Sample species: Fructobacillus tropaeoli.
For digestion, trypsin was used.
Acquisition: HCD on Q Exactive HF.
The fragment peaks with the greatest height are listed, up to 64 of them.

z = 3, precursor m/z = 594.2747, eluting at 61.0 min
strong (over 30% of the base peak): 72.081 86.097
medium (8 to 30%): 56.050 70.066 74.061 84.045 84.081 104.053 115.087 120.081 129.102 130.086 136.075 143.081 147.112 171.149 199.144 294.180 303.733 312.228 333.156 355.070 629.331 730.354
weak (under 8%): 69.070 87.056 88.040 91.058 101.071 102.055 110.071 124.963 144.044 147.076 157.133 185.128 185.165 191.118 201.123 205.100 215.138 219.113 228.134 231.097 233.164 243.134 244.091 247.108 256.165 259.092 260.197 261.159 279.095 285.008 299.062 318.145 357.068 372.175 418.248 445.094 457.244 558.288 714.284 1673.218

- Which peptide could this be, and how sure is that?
  AAIEEYDQTMATYFK (0.99)

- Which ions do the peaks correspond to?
  imm L/I at 86.10, imm Y at 136.08, imm F at 120.08, imm E-H2O at 84.05, imm M at 104.05, y1++ at 74.06, y1+ at 147.11, a2+ at 115.09, y1-H2O+ at 129.10, y1-NH3+ at 130.09, y5+ at 629.33, b2+ at 143.08, y2+ at 294.18, imm K-NH3 at 84.08, y3+ at 457.24, internal AI-CO at 157.13, internal IE at 243.13, imm Q at 101.07, imm D at 88.04, imm E at 102.06, internal EE at 259.09, internal IE-CO at 215.14, y4+ at 558.29, b3+ at 256.17, internal AI at 185.13, internal DQ at 244.09, internal YD at 279.10, internal EE-CO at 231.10, y6-NH3++ at 372.18

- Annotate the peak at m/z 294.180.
  m/z 294.180 represents y2+, namely the last 2 residues (FK), charge 1+.

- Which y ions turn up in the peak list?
  y1, y2, y3, y4 and y5.